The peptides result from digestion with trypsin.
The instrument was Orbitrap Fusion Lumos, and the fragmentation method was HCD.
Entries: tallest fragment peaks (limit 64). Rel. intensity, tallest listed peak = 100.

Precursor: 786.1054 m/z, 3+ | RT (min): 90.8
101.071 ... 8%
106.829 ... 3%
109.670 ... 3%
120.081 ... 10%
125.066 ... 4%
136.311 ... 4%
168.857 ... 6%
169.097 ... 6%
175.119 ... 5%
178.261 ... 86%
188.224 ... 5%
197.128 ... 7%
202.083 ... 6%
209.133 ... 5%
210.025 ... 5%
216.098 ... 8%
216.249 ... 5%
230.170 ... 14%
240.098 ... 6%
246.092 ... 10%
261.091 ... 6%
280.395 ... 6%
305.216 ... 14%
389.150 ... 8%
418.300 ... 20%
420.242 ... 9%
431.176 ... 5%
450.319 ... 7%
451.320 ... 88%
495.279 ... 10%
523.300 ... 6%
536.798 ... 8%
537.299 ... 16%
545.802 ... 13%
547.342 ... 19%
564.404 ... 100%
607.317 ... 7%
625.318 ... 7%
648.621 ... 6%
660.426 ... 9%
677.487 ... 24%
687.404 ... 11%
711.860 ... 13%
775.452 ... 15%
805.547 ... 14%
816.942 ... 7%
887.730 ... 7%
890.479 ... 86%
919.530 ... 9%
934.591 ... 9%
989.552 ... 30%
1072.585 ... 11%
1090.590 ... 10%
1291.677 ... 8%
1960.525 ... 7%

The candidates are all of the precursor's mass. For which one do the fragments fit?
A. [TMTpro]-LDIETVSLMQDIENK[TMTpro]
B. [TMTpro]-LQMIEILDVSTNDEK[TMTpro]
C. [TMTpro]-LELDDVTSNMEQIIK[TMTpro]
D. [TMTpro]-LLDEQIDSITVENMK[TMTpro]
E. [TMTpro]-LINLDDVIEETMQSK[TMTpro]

Answer: C ([TMTpro]-LELDDVTSNMEQIIK[TMTpro]).

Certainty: very strong
Labelled peaks: imm(Q) (101.071), SN internal (202.083), NM internal (246.092), ME internal (261.091), tag ion (305.216), MEQ internal (389.150), b1 (418.300), DDVT internal (431.176), y1 (451.320), b2 (547.342), y2 (564.404), b3 (660.426), y3 (677.487), b4 (775.452), y4 (805.547), b5 (890.479), y5 (934.591), b6 (989.552), b7-H2O (1072.585), b7 (1090.590), b9 (1291.677)